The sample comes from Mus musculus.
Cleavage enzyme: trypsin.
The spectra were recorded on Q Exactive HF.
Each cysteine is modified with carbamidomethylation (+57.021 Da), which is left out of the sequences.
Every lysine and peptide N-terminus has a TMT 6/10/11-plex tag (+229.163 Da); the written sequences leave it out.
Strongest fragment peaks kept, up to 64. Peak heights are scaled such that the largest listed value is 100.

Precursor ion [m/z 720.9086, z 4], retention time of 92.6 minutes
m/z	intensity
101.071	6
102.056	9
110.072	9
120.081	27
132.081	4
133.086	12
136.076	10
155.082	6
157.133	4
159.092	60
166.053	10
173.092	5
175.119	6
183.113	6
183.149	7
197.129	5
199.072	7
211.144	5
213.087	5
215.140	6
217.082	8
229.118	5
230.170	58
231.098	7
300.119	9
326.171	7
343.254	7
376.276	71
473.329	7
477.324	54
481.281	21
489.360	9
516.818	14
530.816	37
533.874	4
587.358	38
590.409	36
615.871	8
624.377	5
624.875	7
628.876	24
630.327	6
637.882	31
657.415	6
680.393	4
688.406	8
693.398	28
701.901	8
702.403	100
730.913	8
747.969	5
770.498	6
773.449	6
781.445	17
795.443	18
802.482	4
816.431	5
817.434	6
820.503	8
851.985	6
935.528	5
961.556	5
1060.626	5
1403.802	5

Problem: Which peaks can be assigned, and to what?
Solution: 702.403 b(8)++, 376.276 y(1), 159.092 imm W, 230.170 cleaved tag, 477.324 y(2), 587.358 b(6)++, 530.816 b(5)++, 590.409 y(3), 637.882 b(7)++, 693.398 b(8)-H2O++, 628.876 b(7)-H2O++, 481.281 b(4)++, 795.443 b(9)++, 102.056 imm E, 820.503 y(5), 217.082 int TD, 231.098 int TE, 199.072 int TD-H2O, 851.985 b(10)++, 155.082 int AT-H2O, 215.140 int LT, 213.087 int TE-H2O, 1403.802 b(8), 173.092 int AT, 1060.626 b(5), 197.129 int LT-H2O, 961.556 b(4), 935.528 y(6), 802.482 y(5)-H2O

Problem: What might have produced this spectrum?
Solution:
1. KEMNVLTEWLAATDTELTK, 99%